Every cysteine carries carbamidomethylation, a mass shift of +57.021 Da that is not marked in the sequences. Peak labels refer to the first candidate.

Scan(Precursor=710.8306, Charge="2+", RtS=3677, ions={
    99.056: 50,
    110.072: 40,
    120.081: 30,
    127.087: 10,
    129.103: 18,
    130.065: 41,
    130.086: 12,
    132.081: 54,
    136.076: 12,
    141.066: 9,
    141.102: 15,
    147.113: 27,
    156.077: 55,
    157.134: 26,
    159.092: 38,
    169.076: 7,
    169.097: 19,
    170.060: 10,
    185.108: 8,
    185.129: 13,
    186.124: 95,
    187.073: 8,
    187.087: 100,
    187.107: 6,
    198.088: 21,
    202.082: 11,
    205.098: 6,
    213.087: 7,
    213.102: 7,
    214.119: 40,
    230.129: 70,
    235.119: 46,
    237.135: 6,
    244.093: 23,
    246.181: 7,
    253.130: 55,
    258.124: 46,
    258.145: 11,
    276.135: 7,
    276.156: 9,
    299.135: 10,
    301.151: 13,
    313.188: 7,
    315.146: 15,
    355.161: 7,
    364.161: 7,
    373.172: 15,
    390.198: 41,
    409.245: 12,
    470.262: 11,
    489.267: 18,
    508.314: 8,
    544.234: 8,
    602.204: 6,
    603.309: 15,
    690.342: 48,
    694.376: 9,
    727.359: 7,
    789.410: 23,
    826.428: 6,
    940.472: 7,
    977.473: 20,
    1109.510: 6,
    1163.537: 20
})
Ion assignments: 129.10: y1-H2O, 130.09: y1-NH3, 147.11: y1, 159.09: W immonium, 230.13: a2, 244.09: GEG internal, 258.12: b2, 258.15: y2-H2O, 276.16: y2, 301.15: VSN internal, 315.15: b3, 373.17: y3-NH3, 390.20: y3, 489.27: y4, 603.31: y5, 690.34: y6, 789.41: y7, 977.47: y9, 1163.54: y11
Top candidate: AWGEGMVSNVNEK (99%)
Modified residues: none; Precursor mass error: +1.0 ppm; Share of listed intensity explained: 34%; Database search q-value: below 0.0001; Neutral mass: 1419.647 Da; Order taken from the database: A1-W2, G5-M6
Probably co-isolated: NVVDDNAADVYVK/2 at m/z 711.35, with 214.12: b2, 246.18: y2, 313.19: b3, 409.25: y3, 508.31: y4, 694.38: y6, 1109.51: y10

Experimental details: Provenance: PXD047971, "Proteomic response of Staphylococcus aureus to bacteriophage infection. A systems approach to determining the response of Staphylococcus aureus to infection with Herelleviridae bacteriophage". Sampled organism(s): Staphylococcus aureus. Proteolytic enzyme: trypsin. Spectrometer: Q Exactive HF.